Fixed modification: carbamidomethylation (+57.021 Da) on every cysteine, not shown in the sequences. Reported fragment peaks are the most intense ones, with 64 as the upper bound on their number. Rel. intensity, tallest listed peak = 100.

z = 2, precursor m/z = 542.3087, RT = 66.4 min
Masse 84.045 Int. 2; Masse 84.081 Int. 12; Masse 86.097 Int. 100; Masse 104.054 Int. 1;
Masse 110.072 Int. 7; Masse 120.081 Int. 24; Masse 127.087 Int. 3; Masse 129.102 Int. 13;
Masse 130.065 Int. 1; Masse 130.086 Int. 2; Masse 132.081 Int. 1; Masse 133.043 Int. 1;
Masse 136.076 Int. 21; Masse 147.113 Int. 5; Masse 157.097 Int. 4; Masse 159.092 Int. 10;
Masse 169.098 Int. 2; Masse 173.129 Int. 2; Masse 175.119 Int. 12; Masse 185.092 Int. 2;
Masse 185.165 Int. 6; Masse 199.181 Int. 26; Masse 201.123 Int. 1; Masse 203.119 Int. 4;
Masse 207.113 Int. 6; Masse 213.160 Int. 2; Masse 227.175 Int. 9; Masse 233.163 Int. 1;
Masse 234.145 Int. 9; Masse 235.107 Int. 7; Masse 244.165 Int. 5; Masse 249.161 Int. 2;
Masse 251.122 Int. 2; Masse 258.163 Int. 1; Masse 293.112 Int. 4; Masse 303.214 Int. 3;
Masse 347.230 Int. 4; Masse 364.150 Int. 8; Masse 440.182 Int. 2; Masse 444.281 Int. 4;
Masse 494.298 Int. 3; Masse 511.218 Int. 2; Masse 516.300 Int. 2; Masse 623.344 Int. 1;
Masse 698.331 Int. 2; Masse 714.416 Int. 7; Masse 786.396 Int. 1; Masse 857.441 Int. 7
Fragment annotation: 84.05 -> imm(E-H2O), 84.08 -> imm(K-NH3), 86.10 -> imm(L/I), 120.08 -> imm(F), 129.10 -> y1-H2O, 130.09 -> y1-NH3, 136.08 -> imm(Y), 147.11 -> y1, 173.13 -> LS-CO internal, 199.18 -> a2, 201.12 -> LS internal, 207.11 -> AY-CO internal, 227.18 -> b2, 234.15 -> y2, 235.11 -> AY internal, 293.11 -> YE internal, 347.23 -> y3, 364.15 -> AYE internal, 440.18 -> YEF internal, 494.30 -> y4, 511.22 -> AYEF internal, 623.34 -> y5, 786.40 -> y6, 857.44 -> y7
Shortlist:
1. LLAYEFLSK (prob. 99%)
Modified residues: none
Theoretical neutral mass: 1082.6012 Da
Precursor mass error: +1.5 ppm
Bond coverage: 7 of 8
Observed mass: 1082.603 Da
Stretches of unproven order: none

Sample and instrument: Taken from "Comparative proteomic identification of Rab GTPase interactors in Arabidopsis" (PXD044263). Taxonomy: Arabidopsis thaliana. The sample: strain: Col-0; material: roots; treatment: naphthyl acetic acid; dose: 5 µM; time: 3 days after treatment (17 days growth); medium: 0.3x Murashige and Skoog, 1% sucrose, liquid; extract: anti-GFP co-immunoprecipitation of crosslinked microsomes. Cleaved with trypsin. Recorded on Q Exactive.